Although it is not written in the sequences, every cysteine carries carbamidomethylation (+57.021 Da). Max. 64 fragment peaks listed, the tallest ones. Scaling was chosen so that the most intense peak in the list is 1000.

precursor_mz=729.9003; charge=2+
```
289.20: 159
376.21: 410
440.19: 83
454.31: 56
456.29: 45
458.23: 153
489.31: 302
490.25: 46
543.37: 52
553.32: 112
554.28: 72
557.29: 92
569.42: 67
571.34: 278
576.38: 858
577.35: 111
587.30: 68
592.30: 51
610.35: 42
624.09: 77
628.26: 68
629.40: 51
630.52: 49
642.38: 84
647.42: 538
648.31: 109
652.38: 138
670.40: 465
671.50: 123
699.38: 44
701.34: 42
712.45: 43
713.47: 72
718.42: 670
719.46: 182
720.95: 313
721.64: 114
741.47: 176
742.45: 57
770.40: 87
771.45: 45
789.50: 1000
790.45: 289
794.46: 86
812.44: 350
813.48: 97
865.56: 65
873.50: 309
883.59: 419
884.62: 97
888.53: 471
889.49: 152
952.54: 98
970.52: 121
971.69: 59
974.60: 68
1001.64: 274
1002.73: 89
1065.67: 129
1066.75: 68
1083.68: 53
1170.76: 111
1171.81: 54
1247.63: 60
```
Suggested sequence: ITDGALVAAASLSNR
Confidence in the match: 0.99
Lower-ranked matches: none found
Error: +1.5 ppm | Matched intensity: 86% | From protein: Chaperone protein ClpB (clpB, U1FBN0) | Protein positions: 366-380 | Organism: Cutibacterium granulosum | Neutral mass: 1457.786 Da
Peak labels: 289.20 is y2, 376.21 is y3, 440.19 is b5-18, 458.23 is b5, 489.31 is y4, 490.25 is y4 M+1, 543.37 is a6, 553.32 is b6-18, 571.34 is b6, 576.38 is y5, 577.35 is y5 M+1, 642.38 is a7, 647.42 is y6, 648.31 is y6 M+1, 652.38 is b7-18, 670.40 is b7, 671.50 is b7 M+1, 701.34 is y7-17, 713.47 is a8, 718.42 is y7, 719.46 is y7 M+1, 720.95 is prec-18^2, 741.47 is b8, 742.45 is b8 M+1, 789.50 is y8, 790.45 is y8 M+1, 794.46 is b9-18, 812.44 is b9, 813.48 is b9 M+1, 865.56 is b10-18, 883.59 is b10, 884.62 is b10 M+1, 888.53 is y9, 889.49 is y9 M+1, 952.54 is b11-18, 970.52 is b11, 971.69 is b11 M+1, 1001.64 is y10, 1002.73 is y10 M+1, 1065.67 is b12-18, 1066.75 is b12-18 M+1, 1083.68 is b12, 1170.76 is b13, 1171.81 is b13 M+1

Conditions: The analysed material came from Cutibacterium granulosum DSM 20700. Cleavage enzyme: trypsin. The measurements used Orbitrap Fusion Lumos as the mass spectrometer and CID for fragmentation. Expect fragment mass errors of up to 0.5 m/z.